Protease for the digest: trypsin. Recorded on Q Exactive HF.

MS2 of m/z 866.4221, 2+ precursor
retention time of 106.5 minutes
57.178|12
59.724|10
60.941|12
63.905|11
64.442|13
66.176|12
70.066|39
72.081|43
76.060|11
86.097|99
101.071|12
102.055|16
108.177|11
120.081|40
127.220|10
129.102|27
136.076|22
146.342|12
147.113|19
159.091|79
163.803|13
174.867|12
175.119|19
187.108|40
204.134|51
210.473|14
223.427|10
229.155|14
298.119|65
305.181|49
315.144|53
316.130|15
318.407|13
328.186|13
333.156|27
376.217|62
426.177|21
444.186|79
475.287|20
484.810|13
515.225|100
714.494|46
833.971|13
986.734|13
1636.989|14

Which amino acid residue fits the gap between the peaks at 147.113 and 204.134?
Peak-to-peak difference 57.021; matches glycine (G), residue mass 57.021.

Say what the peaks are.
| m/z | ion |
|---|---|
| 515.225 | b4 |
| 86.097 | imm L/I |
| 159.091 | imm W |
| 444.186 | b3 |
| 298.119 | b2-18 |
| 376.217 | y4 |
| 315.144 | internal-WQ |
| 204.134 | y2 |
| 305.181 | y3 |
| 72.081 | imm V |
| 187.108 | y2-17 |
| 129.102 | y1-18 |
| 136.076 | imm Y |
| 426.177 | b3-18 |
| 475.287 | y5 |
| 147.113 | y1 |
| 102.055 | a1 |
| 316.130 | b2 |
| 101.071 | imm Q |

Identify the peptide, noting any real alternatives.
{"[Acetyl]-SWQAYVDDHLVATGK": "99%"}

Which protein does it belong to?
Profilin (CNAG_00584, J9VJD3), residues 2 to 16.

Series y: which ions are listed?
y1, y2, y3, y4 and y5.